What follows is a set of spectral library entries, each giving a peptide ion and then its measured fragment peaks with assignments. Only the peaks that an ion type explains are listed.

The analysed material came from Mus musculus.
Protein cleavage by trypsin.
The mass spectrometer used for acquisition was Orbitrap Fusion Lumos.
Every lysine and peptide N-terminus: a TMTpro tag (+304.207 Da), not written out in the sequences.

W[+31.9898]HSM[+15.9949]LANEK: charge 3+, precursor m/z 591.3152
x 110.071, y 28, ann immonium H
x 305.214, y 26, ann cleaved tag
x 451.318, y 58, ann y1
x 495.287, y 7, ann a1
x 523.282, y 25, ann b1
x 539.770, y 5, ann b6++
x 562.351, y 7, ann y2-H2O
x 569.980, y 6, ann p-CH4SO+++
x 580.361, y 23, ann y2
x 632.346, y 45, ann a2
x 660.341, y 55, ann b2
x 677.376, y 7, ann y3-NH3
x 694.404, y 52, ann y3
x 729.362, y 50, ann b3-H2O
x 747.374, y 100, ann b3
x 765.441, y 27, ann y4
x 830.408, y 31, ann b4-CH4SO
x 876.397, y 46, ann b4-H2O
x 878.518, y 7, ann y5
x 894.407, y 60, ann b4
x 979.498, y 13, ann a5
x 1007.492, y 13, ann b5
Probability: 90%

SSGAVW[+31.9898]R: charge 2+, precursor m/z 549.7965
x 112.087, y 6, ann immonium R-NH3
x 158.092, y 12, ann y1-NH3
x 175.119, y 49, ann y1
x 305.214, y 15, ann cleaved tag
x 315.166, y 4, ann int. SGAV
x 318.145, y 4, ann int. VW[+31.9898]
x 364.251, y 3, ann a1
x 376.161, y 100, ann y2-NH3
x 392.246, y 12, ann b1
x 393.188, y 6, ann y2
x 475.229, y 7, ann y3-NH3
x 479.278, y 5, ann b2
x 492.256, y 4, ann y3
x 536.299, y 17, ann b3
x 546.269, y 5, ann y4-NH3
x 563.293, y 4, ann y4
x 579.340, y 10, ann a4
x 603.289, y 3, ann y5-NH3
x 607.336, y 63, ann b4
x 620.314, y 11, ann y5
x 678.409, y 8, ann a5
x 690.319, y 4, ann y6-NH3
x 706.404, y 29, ann b5
x 707.345, y 14, ann y6
Probability: 90%

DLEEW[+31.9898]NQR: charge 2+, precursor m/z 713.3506
x 158.092, y 17, ann y1-NH3
x 175.118, y 79, ann y1
x 286.149, y 16, ann y2-NH3
x 303.176, y 23, ann y2
x 305.213, y 25, ann cleaved tag
x 400.191, y 16, ann y3-NH3
x 417.220, y 13, ann y3
x 420.239, y 75, ann b1
x 533.323, y 29, ann b2
x 618.258, y 100, ann y4-NH3
x 635.284, y 31, ann y4
x 662.363, y 45, ann b3
x 764.327, y 41, ann y5
x 791.408, y 32, ann b4
x 1006.451, y 56, ann y7
Probability: 90%